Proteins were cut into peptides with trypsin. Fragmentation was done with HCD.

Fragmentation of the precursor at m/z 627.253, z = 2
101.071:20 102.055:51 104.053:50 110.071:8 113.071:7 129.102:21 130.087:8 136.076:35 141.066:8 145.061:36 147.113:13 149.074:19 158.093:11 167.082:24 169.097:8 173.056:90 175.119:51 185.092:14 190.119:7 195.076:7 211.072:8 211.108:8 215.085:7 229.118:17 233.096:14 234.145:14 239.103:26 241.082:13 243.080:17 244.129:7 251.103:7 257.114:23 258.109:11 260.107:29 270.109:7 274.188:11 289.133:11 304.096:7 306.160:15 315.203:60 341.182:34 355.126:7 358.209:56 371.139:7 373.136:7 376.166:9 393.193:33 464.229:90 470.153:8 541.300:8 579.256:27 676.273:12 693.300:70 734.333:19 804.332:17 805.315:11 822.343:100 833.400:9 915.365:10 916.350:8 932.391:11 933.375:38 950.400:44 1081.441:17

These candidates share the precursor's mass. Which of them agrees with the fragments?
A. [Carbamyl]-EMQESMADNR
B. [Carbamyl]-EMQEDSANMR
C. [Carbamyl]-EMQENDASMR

C, peptide [Carbamyl]-EMQENDASMR. Match counts for b and y ions: 7 for A, 8 for B and 11 for C.

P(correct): 99%
Peak identities:
  822.343 y7
  173.056 b1
  464.229 y4
  693.300 y6
  102.055 E immonium
  175.119 y1
  104.053 M immonium
  950.400 y8
  933.375 y8-NH3
  145.061 a1
  393.193 y3
  260.107 internal MQ
  579.256 y5
  101.071 Q immonium
  804.332 y7-H2O
  1081.441 y9
  306.160 y2
  676.273 y6-NH3
  158.093 y1-NH3
  289.133 y2-NH3
  932.391 y8-H2O
  805.315 y7-NH3
  258.109 internal QE
  376.166 y3-NH3
  304.096 b2